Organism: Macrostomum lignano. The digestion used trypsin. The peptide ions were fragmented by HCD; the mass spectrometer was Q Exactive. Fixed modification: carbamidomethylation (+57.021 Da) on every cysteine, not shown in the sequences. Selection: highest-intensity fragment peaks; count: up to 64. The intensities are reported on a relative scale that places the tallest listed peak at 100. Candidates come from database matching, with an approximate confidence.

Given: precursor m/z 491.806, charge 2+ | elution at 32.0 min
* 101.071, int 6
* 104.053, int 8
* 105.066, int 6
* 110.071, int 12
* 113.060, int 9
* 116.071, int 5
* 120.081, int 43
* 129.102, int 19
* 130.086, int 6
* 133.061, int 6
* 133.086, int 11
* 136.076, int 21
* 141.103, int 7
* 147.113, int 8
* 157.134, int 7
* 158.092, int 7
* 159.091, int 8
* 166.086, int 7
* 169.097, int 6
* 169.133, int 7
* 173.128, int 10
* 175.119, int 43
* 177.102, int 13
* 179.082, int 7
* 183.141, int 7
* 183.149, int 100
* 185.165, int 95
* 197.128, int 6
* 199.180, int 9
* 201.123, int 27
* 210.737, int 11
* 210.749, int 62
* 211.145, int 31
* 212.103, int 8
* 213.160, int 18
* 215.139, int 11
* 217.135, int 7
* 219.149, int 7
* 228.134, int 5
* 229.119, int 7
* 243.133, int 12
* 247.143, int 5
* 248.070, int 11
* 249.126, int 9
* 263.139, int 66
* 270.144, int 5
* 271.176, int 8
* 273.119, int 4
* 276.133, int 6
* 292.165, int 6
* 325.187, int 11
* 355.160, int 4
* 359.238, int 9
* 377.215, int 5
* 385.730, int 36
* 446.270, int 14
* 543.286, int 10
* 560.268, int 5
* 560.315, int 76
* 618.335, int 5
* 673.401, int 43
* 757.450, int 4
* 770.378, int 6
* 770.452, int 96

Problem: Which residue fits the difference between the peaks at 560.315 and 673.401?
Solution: A gap of 113.086 fits leucine or isoleucine (L/I), residue mass 113.084.

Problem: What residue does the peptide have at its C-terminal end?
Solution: Arginine (R).

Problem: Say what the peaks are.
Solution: 158.092 -> y1-NH3, 175.119 -> y1, 185.165 -> a2, 213.160 -> b2, 271.176 -> y2-NH3, 273.119 -> internal-NSA, 325.187 -> internal-PLN, 359.238 -> y3, 377.215 -> y7-NH3^2+, 385.730 -> y7^2+, 446.270 -> y4, 543.286 -> y5-NH3, 560.315 -> y5, 673.401 -> y6, 770.452 -> y7

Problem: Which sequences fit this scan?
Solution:
* IVPLNSALR (confidence 99%)

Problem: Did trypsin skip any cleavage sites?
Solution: No site was missed.